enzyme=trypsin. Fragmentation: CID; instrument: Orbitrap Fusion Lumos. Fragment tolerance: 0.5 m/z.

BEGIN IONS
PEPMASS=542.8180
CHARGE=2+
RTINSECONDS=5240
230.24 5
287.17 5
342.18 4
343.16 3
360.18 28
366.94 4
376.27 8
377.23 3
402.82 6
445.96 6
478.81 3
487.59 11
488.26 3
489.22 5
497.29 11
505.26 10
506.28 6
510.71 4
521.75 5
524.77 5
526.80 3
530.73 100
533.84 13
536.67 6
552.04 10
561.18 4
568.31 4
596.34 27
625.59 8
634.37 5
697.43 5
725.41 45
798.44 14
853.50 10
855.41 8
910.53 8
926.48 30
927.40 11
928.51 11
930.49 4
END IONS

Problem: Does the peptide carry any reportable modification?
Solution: Yes (a TMT 6/10/11-plex tag on the N-terminus).

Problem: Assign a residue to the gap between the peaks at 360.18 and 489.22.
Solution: The gap comes to 129.04. The residue that fits is glutamate (E), residue mass 129.04.

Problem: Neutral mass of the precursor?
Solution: By the relation M = (m/z − 1.00728) × 2, M is 1083.621 Da.

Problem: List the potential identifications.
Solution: (tmt)-GPLVEQGR - secure

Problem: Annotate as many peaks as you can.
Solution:
y(3): 360.18
y(4): 489.22
y(7): 798.44
b(1): 287.17
b(3): 497.29
b(4): 596.34
b(5): 725.41
b(6): 853.50
b(7): 910.53
a(5): 697.43
precursor-H2O 2+: 533.84

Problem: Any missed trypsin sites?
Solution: None.